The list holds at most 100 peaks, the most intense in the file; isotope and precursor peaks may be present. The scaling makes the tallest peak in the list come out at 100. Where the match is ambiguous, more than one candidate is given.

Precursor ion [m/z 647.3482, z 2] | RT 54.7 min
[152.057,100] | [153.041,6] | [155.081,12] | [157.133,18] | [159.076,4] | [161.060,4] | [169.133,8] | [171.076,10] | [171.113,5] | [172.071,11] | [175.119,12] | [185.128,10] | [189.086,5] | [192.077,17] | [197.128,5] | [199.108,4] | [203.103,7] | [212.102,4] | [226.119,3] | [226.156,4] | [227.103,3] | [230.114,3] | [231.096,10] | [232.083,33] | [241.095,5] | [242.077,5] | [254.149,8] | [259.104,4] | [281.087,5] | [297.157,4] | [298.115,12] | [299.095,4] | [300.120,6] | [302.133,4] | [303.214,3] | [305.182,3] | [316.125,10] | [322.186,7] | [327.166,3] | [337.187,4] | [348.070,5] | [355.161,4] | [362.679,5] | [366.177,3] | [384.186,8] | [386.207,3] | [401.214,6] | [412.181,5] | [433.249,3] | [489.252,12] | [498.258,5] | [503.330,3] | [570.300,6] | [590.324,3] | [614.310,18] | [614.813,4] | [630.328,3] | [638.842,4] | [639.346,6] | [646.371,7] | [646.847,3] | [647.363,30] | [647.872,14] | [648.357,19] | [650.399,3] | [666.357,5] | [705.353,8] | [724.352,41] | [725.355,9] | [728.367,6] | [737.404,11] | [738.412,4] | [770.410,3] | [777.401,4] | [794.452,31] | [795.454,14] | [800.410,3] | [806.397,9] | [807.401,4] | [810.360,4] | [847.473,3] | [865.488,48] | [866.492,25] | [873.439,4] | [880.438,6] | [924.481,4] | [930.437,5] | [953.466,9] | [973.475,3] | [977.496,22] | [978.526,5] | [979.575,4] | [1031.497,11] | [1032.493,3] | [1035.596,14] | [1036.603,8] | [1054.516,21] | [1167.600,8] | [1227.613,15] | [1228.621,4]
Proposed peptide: NGSGIAGSFTVRK
Certainty: very strong
Could also be: none close
PTMs: none
Elemental formula: C55H92N18O18
Theoretical neutral mass: 1292.6837 Da
Precursor mass error: -1.4 ppm
Bond coverage: 9 of 12
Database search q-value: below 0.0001
Protein: Large ribosomal subunit protein bL19 (rplS, Q5LNE8)
Residues: 54-66
Species: Ruegeria pomeroyi
Precursor neutral mass: 1292.682 Da
Peaks accounted for: 865.488 [y8] | 794.452 [y7] | 866.492 [y8 13C] | 795.454 [y7 13C] | 1035.596 [y10] | 298.115 [b4-H2O] | 172.071 [b2] | 316.125 [b4] | 1036.603 [y10 13C] | 639.346 [p-NH3^2+ 13C] | 412.181 [b5-NH3] | 242.077 [b3-NH3] | 241.095 [b3-H2O] | 259.104 [b3] | 638.842 [p-NH3^2+] | 299.095 [b4-NH3] | 590.324 [y12^2+] | 503.330 [y4] | 973.475 [b11-H2O] | 650.399 [y5] | 303.214 [y2] | 433.249 [y8^2+] | 847.473 [y8-H2O]
Likely also present: STEPGVPEHWR, 2+, precursor 647.81. Ions: 175.119 [y1] | 189.086 [b2] | 498.258 [y3] | 724.352 [y5] | 880.438 [y7] | 977.496 [y8]

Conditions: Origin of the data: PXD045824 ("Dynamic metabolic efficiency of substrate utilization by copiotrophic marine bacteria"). The study covers Alteromonas macleodii and Ruegeria pomeroyi DSS-3. The sample: strain: DSS-3; material: cells; medium: glucose + acetate. The protein sample was treated with trypsin for digestion. What were the spectra measured on? Orbitrap Fusion.